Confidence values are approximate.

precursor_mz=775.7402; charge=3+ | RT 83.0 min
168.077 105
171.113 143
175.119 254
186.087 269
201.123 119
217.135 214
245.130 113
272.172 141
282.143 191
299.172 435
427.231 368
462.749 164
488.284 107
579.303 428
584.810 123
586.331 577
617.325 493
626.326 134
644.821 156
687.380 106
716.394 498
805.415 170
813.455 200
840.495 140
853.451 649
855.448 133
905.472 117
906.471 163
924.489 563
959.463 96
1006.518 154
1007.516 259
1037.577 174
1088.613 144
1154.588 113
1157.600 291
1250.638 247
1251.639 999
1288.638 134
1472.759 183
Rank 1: KRLEEALMADMLAHVEELAR - high
Cleavages seen: 9 of 19
Protein: Methyl-CpG-binding domain protein 3 (Mbd3, Q9Z2D8)
Organism: Mus musculus
Measured neutral mass: 2324.199 Da
Residues the ladder does not order: K1-L7, M8-D10, E17-A19
Fragment annotation: 175.12: y(1), 217.14: int(LM-28), 245.13: int(LM), 427.23: y(7)^2+, 462.75: y(8)^2+, 488.28: y(4), 579.30: b(10)^2+, 584.81: y(10)^2+, 617.33: y(5), 644.82: b(11)^2+, 716.39: y(6), 805.42: b(14)^2+, 840.50: b(7), 853.45: y(7), 906.47: y(8)-18, 924.49: y(8), 1037.58: y(9), 1157.60: b(10), 1288.64: b(11), 1472.76: b(13)
Probable second peptide in the scan: QGLPFTIFQGGMPR, 2+, precursor 774.90. Ions: 186.09: b(2), 272.17: y(2), 299.17: b(3), 905.47: y(8), 1006.52: y(9), 1250.64: y(11)

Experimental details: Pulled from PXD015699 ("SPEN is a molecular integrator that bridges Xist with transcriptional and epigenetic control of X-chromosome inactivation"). Derived from Mus musculus. The sample: material: nuclear extract; extract: GFP-trap immunoprecipitate. Peptides were generated by digestion with trypsin. The spectra come from Q Exactive HF-X, and fragmentation was by HCD.